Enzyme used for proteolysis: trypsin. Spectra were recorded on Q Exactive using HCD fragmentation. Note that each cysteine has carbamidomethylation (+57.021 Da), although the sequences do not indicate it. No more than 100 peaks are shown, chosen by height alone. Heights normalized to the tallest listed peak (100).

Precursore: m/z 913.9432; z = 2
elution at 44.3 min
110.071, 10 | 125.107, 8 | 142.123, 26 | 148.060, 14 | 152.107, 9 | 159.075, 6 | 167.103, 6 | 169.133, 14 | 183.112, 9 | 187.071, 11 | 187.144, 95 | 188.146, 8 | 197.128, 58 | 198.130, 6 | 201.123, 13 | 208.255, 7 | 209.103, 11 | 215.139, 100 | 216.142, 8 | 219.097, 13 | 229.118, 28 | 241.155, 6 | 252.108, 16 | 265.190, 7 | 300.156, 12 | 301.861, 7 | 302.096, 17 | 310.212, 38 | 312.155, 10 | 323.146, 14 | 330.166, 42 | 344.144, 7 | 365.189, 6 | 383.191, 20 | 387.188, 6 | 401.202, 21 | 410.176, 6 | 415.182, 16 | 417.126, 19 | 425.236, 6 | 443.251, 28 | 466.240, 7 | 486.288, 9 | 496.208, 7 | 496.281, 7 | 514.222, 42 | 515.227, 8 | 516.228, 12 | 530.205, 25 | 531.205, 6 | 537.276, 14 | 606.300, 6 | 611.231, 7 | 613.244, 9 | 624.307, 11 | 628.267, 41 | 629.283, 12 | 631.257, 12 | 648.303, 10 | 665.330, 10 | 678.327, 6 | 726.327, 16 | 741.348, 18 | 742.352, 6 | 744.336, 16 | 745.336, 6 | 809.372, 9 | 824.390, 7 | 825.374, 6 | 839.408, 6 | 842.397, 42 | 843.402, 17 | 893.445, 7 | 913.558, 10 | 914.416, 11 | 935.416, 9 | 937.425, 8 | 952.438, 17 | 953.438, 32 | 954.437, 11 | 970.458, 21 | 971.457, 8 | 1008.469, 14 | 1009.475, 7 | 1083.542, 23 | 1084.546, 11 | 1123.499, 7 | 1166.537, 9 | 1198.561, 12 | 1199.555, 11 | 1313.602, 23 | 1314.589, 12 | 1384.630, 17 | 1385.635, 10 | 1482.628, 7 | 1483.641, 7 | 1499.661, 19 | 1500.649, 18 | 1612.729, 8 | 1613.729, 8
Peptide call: LTLDADDIQTLNHASAE
Match confidence: very strong, 99%
Other contenders: none
Modified residues: none
Cleavages seen: 13 of 16
Measured neutral mass: 1825.872 Da
Peak identities: 215.14 b2, 187.14 a2, 197.13 b2-H2O, 330.17 int(TLD), 842.40 y8, 514.22 y5, 628.27 y6, 310.21 b3-H2O, 953.44 y9-NH3, 229.12 int(LD), 443.25 b4, 1313.60 y12, 1083.54 y10, 970.46 y9, 401.20 int(TLDA), 1499.66 y14, 417.13 int(DADD), 741.35 y7, 1384.63 y13, 302.10 int(DAD), 952.44 y9-H2O, 843.40 y8 isotope, 415.18 int(LDAD), 726.33 b7-H2O, 252.11 int(NH), 744.34 b7, 148.06 y1, 323.15 int(NHA), 219.10 y2, 201.12 int(LD-CO), 300.16 int(LDA), 1198.56 y11, 954.44 y9-NH3 isotope, 1199.56 y11 isotope, 187.07 int(DA), 1084.55 y10 isotope, 209.10 int(HA), 1385.64 y13 isotope, 648.30 y12-H2O++, 312.16 int(TLD-H2O), 110.07 imm. H, 1612.73 y15, 515.23 y5 isotope, 971.46 y9 isotope, 1613.73 y15 isotope, 216.14 b2 isotope, 188.15 a2 isotope, 824.39 y8-H2O, 496.28 b5-H2O, 344.14 int(DDI), 1483.64 y14-NH3 isotope, 1482.63 y14-NH3, 466.24 int(TLNH), 496.21 y5-H2O, 365.19 int(LNH), 159.08 int(AS), 410.18 int(NHAS), 839.41 b8-H2O, 425.24 b4-H2O, 198.13 b2-H2O isotope, 825.37 y8-NH3, 745.34 b7 isotope, 742.35 y7 isotope